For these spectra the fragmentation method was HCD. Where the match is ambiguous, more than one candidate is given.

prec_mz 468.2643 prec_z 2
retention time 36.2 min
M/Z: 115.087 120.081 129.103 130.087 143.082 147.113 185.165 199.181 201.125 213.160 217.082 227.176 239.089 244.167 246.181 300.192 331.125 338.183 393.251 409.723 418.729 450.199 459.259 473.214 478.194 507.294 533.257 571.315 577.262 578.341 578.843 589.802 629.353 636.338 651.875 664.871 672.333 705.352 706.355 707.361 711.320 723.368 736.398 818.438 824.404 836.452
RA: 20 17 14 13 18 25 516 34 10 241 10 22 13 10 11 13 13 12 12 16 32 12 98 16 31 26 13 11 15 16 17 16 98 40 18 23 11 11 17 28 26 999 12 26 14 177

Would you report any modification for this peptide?
The answer is no.

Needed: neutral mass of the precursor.
934.514 Da, where the mass equals 2 times (m/z − 1.00728).

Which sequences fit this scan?
VLSENFVK, probability 0.99

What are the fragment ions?
F immonium 120.081
y1-H2O 129.103
y1-NH3 130.087
y1 147.113
a2 185.165
int. LS 201.125
b2 213.160
int. SE 217.082
y2 246.181
b3 300.192
int. SEN 331.125
y3 393.251
y7-H2O^2 409.723
y7^2 418.729
parent-H2O^2 459.259
int. SENF 478.194
y4 507.294
y5 636.338
b6-H2O 672.333
y6-H2O 705.352
y6 723.368
y7-H2O 818.438
y7 836.452

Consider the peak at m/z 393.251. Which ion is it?
The identity of the m/z 393.251 peak is y3: the last 3 residues (FVK), charge 1+.

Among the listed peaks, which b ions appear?
b2 and b3.

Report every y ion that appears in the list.
y1, y2, y3, y4, y5, y6 and y7.